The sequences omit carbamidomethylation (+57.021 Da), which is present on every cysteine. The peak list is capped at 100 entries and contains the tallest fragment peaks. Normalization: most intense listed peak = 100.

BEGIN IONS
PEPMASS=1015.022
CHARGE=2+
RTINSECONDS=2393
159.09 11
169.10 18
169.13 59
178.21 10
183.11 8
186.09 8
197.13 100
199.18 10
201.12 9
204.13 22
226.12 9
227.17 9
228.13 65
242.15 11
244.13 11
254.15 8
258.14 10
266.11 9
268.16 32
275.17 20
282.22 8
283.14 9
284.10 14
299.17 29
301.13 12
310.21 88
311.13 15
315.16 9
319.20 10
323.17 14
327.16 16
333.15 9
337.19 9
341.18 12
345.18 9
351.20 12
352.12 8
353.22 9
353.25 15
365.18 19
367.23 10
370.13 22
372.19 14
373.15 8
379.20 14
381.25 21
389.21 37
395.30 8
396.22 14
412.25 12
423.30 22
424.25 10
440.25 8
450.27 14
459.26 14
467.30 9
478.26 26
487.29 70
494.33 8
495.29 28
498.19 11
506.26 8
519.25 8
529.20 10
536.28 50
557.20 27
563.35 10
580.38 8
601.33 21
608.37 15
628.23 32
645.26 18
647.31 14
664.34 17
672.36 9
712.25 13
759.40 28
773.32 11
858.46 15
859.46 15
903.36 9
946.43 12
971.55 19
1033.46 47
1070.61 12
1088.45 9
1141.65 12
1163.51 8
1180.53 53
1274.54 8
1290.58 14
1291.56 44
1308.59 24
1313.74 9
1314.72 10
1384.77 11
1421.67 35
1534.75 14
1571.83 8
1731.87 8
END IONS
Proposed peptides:
#1 LNAPVIIQFSN(-nh3)GGAQFNAGK - moderate, 70%
Neutral mass: 2028.029 Da
Fragment assignments: 310.21 [internal PVI], 228.13 [b2], 1180.53 [y12], 536.28 [y5], 1033.46 [y11], 1291.56 [y13-NH3], 389.21 [y4], 1421.67 [y14], 268.16 [internal APV], 299.17 [b3], 495.29 [b5], 478.26 [b5-NH3], 1308.59 [y13], 423.30 [internal PVII], 204.13 [y2], 381.25 [internal APVI], 275.17 [y3], 664.34 [y6], 608.37 [b6], 1534.75 [y15], 647.31 [y6-NH3], 379.20 [b4-NH3], 372.19 [y4-NH3], 396.22 [b4], 1290.58 [y13-H2O], 946.43 [y10], 258.14 [y3-NH3], 467.30 [a5], 283.14 [internal NAP], 333.15 [internal FNA], 519.25 [y5-NH3], 186.09 [internal GGA], 1163.51 [y12-NH3], 580.38 [a6]

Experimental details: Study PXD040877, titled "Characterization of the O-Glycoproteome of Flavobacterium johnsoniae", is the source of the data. organism=Flavobacterium johnsoniae UW101. Recorded for this sample: strain: UW101; material: soluble fraction; extract: SDS-PAGE gel bands, trypsin digest. Proteins were proteolysed with trypsin. The data come from Orbitrap Fusion Lumos.